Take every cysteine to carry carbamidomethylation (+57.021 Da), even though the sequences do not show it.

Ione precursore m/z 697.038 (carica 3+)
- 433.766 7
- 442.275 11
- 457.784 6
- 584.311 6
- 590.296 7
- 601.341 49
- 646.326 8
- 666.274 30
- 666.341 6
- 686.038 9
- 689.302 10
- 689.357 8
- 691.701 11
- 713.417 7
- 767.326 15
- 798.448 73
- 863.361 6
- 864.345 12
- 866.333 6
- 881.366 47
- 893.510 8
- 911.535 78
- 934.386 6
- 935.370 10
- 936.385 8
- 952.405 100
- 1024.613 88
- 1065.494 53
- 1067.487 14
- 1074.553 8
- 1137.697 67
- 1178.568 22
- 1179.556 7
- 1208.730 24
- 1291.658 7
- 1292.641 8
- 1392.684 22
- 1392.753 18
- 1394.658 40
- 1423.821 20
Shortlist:
#1 RIENAK[+86.0368]ILIANTGMDTDK - weak
Neutral mass: 2088.092 Da
Fragment matches:
952.405	y9
1024.613	b8
911.535	b7
798.448	b6
1137.697	b9
1065.494	y10
881.366	y8
666.274	y6
1208.730	b10
1178.568	y11
1423.821	b12
767.326	y7
864.345	y8-NH3
935.370	y9-NH3
893.510	b7-H2O
646.326	y12++
1291.658	y12
934.386	y9-H2O
863.361	y8-H2O
584.311	b5

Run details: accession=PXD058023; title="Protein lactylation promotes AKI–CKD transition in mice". Sample from Mus musculus. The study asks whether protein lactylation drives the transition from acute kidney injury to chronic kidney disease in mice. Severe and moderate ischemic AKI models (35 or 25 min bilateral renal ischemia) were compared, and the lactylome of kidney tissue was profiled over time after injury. Experimental condition: material: kidney. Digestion: trypsin. Tandem mass spectra were obtained on timsTOF Pro. Charge deconvolution was applied to those fragments whose charge was readable.